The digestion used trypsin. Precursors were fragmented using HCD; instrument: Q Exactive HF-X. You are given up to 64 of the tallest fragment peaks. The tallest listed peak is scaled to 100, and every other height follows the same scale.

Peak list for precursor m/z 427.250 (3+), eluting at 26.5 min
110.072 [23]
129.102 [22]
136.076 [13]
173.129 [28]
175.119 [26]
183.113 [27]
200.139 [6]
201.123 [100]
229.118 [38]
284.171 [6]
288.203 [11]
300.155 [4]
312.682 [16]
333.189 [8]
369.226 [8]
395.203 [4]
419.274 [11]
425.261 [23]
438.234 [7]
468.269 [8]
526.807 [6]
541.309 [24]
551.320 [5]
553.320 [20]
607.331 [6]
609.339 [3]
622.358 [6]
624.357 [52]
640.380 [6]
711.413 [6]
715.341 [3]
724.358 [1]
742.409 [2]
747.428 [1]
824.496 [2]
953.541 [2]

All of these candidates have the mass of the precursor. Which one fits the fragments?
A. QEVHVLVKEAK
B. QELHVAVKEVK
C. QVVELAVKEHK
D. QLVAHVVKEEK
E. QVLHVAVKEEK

Selected: C, QVVELAVKEHK. b and y ions with a match: 0 for A, 1 for B, 7 for C, 0 for D and 1 for E.

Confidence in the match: firm
Assigned peaks: y4 (541.31); b8-H2O²⁺ (425.26); immonium H (110.07); y1-H2O (129.10); y8-H2O²⁺ (468.27); b4-H2O (438.23); b6-H2O (622.36); y6 (711.41); y5 (640.38); y9²⁺ (526.81); y2 (284.17); a2 (200.14); b5-H2O (551.32); y3-H2O (395.20); y7 (824.50); y8 (953.54)